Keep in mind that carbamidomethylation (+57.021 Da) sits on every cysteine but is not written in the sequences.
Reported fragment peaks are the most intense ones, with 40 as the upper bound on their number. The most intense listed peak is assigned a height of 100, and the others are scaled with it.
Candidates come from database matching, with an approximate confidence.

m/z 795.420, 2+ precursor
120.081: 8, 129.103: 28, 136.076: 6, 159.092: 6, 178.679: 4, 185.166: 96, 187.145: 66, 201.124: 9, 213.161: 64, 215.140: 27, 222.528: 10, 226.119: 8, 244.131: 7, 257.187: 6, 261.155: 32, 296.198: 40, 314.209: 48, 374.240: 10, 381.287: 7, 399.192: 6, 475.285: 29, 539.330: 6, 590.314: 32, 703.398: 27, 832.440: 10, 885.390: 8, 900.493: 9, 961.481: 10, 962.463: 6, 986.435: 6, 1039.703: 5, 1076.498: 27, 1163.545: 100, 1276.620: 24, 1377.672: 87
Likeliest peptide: LVTLSDEEIDTINK (prob. 99%)
Modified residues: none; Bond coverage: 10 of 13; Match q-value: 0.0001; Neutral mass: 1588.825 Da
Marked peaks:
| m/z | ion |
|---|---|
| 261.16 | y2 |
| 374.24 | y3 |
| 475.29 | y4 |
| 590.31 | y5 |
| 703.40 | y6 |
| 832.44 | y7 |
| 961.48 | y8 |
| 1163.55 | y10 |
| 1276.62 | y11 |
| 1377.67 | y12 |
| 213.16 | b2 |
| 314.21 | b3 |
| 129.10 | y1-H2O |
| 244.13 | y2-NH3 |
| 296.20 | b3-H2O |
| 185.17 | a2 |
| 187.15 | int(TL-CO) |
| 201.12 | int(VT) |
| 215.14 | int(TL) |

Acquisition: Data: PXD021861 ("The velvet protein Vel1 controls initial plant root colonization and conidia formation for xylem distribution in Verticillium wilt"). The biological material was derived from Verticillium dahliae JR2. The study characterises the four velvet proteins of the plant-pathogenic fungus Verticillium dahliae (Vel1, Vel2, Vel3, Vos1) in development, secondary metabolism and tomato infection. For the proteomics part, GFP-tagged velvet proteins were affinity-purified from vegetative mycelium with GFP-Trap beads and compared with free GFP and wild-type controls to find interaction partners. Sample details: strain: JR2; material: mycelium; medium: potato dextrose medium; time: 72 h growth; extract: GFP-Trap affinity pull-down. Proteolysis: trypsin. The experiment used Q Exactive HF as its mass spectrometer. Where isotope peaks gave a fragment's charge, it was converted to its singly charged m/z.